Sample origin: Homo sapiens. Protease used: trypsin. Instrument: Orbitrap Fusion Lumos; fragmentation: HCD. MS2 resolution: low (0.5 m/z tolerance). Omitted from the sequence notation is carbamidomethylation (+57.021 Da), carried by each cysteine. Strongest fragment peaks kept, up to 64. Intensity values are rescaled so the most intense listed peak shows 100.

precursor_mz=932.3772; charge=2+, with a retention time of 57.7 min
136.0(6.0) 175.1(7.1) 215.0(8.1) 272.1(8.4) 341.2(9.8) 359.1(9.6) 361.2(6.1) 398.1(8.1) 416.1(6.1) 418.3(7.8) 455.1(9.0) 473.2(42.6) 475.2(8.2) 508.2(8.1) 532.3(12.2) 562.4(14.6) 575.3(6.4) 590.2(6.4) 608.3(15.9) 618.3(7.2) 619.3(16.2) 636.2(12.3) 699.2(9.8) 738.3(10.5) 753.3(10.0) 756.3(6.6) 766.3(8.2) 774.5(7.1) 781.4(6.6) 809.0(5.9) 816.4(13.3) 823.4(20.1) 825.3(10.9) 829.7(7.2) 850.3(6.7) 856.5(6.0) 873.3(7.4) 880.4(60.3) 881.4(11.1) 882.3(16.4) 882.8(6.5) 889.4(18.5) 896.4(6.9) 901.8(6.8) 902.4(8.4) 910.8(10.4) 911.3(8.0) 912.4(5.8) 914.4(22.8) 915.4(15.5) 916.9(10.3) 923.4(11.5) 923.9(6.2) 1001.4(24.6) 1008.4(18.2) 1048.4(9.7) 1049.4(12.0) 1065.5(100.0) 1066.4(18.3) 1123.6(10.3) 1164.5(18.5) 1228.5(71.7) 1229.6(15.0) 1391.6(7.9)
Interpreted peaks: 136.0 imm(Y), 175.1 y1, 215.0 b3, 272.1 b4, 341.2 b5-H2O, 359.1 b5, 361.2 y2, 398.1 b6-H2O, 416.1 b6, 418.3 y3, 455.1 b7-H2O, 473.2 b7, 475.2 y4, 532.3 y5, 608.3 a8, 618.3 b8-H2O, 619.3 y6, 636.2 b8, 753.3 y15++, 766.3 y7, 781.4 b9-H2O, 816.4 y17-H2O++, 823.4 y8, 825.3 y17++, 856.5 b10, 880.4 y9, 881.4 y9 iso1, 882.3 y19++, 923.4 prec-H2O++, 1008.4 y10, 1048.4 y11-NH3, 1065.5 y11, 1066.4 y11 iso1, 1228.5 y12, 1229.6 y12 iso1, 1391.6 y13
Hits: {"(carb)-GGGGSGGYYGQGGM(ox)SGGGWR": "80%", "none of these": "20%"}
Observed mass: 1862.740 Da